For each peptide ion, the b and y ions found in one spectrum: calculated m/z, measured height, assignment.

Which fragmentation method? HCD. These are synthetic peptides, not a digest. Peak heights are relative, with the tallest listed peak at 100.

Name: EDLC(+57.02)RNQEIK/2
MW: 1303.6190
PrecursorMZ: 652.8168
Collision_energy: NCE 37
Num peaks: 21
147.113 63 y1+
245.077 24 b2+
260.197 44 y2+
358.161 3 b3+
389.239 3 y3+
458.701 11 b7++
474.240 2 y7++
517.298 1 y4+
518.192 1 b4+
523.222 5 b8++
530.782 21 y8++
588.296 6 y9++
631.341 4 y5+
674.293 9 b5+
788.336 14 b6+
916.394 30 b7+
947.473 12 y7+
1045.437 100 b8+
1060.557 6 y8+
1158.521 11 b9+
1175.584 4 y9+

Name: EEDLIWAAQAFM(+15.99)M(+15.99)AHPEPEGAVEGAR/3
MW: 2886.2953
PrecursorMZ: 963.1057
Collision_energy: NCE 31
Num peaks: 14
259.092 11 b2+
374.119 46 b3+
487.203 33 b4+
600.288 12 b5+
659.347 10 y7+
880.890 12 y16++
885.442 34 y9+
916.409 13 y17++
980.438 10 y18++
1015.957 32 y19++
1051.475 33 y20++
1111.538 100 y11+
1144.515 54 y21++
1248.597 28 y12+

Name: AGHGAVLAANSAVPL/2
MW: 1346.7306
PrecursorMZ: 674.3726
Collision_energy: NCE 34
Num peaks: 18
132.102 5 y1+
229.155 100 y2+
266.125 1 b3+
323.146 2 b4+
328.223 2 y3+
339.190 2 b8++
374.709 2 b9++
394.183 6 b5+
431.730 2 b10++
475.246 6 b11++
493.252 11 b6+
606.336 9 b7+
677.373 13 b8+
748.410 11 b9+
862.453 3 b10+
949.485 3 b11+
1020.522 6 b12+
1119.591 8 b13+

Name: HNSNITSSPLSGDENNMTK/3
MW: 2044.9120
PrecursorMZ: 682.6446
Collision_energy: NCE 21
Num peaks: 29
147.113 3 y1+
248.160 8 y2+
334.162 15 b6++
368.668 6 y6++
421.194 3 b8++
453.184 4 b4+
469.720 17 b9++
498.209 19 y9++
526.262 18 b10++
566.268 20 b5+
569.778 24 b11++
603.277 100 y11++
607.287 4 y5+
646.793 18 y12++
667.316 14 b6+
736.329 18 y6+
740.833 4 y14++
754.348 14 b7+
834.366 5 b16++
841.380 55 b8+
851.356 17 y7+
899.887 8 b17++
908.378 61 y8+
995.410 65 y9+
1051.517 15 b10+
1108.494 12 y10+
1138.549 3 b11+
1205.547 30 y11+
1379.611 6 y13+

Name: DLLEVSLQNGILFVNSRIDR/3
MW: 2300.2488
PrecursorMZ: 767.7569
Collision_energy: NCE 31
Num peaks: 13
175.119 19 y1+
229.118 57 b2+
342.202 36 b3+
380.707 6 y6++
471.245 29 b4+
645.370 35 y11++
702.391 16 y12++
766.421 27 y13++
822.963 19 y14++
866.479 100 y15++
916.013 71 y16++
980.534 60 y17++
1037.076 20 y18++

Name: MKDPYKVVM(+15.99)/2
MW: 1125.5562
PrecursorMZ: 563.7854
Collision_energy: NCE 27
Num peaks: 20
166.053 23 y1+
260.143 37 b2+
265.122 12 y2+
364.190 2 y3+
375.170 55 b3+
376.704 2 y6++
431.728 2 b7++
434.218 1 y7++
472.222 1 b4+
481.262 5 b8++
492.285 8 y4+
498.265 24 y8++
635.286 2 b5+
655.348 5 y5+
752.401 100 y6+
763.381 4 b6+
862.449 8 b7+
867.428 87 y7+
961.518 16 b8+
995.523 9 y8+

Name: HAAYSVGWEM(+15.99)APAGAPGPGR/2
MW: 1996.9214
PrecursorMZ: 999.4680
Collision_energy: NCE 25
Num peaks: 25
209.103 62 b2+
280.140 24 b3+
386.215 5 y4+
443.204 39 b4+
483.267 100 y5+
530.236 9 b5+
629.304 40 b6+
686.326 11 b7+
779.416 74 y9+
850.453 27 y10+
872.405 27 b8+
895.420 22 y18++
997.488 22 y11+
1001.448 26 b9+
1126.531 38 y12+
1148.483 18 b10+
1219.520 48 b11+
1312.610 23 y13+
1369.632 83 y14+
1387.610 8 b13+
1468.700 9 y15+
1515.669 46 b15+
1555.732 27 y16+
1718.796 9 y17+
1789.833 27 y18+